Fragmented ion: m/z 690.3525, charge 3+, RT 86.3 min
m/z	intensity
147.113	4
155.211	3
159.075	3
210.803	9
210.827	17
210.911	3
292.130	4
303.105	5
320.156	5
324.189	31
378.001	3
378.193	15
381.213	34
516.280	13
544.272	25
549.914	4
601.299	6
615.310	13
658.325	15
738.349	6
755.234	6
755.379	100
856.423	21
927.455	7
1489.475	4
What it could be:
  (pyro)-QIVGYAIGTQQATPGPANSGR (90%)
Modifications: cyclisation to pyroglutamate on the N-terminus
Elemental formula: C89H141N27O30
Error: +0.9 ppm
Cleavages seen: 9 of 20
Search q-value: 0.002
Fragment assignments:
m/z 601.299: y6
m/z 658.325: y7
m/z 755.379: y8
m/z 378.193: y8++
m/z 856.423: y9
m/z 927.455: y10
m/z 324.189: b3
m/z 381.213: b4
m/z 544.272: b5
m/z 615.310: b6
m/z 738.349: y8-NH3
m/z 516.280: a5
m/z 159.075: int(GT)
m/z 292.130: int(GYA)
m/z 320.156: int(VGY)

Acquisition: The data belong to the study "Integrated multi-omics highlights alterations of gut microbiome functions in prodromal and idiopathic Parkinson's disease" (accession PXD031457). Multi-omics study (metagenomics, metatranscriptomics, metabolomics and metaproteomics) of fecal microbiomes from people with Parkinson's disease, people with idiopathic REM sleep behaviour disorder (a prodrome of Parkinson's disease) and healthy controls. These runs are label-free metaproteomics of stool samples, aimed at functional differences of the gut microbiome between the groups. Experimental condition: organism: human gut metagenome; material: feces; clinical group: idiopathic REM sleep behaviour disorder. Protease for the digest: trypsin. Mass spectrometer: Q Exactive HF.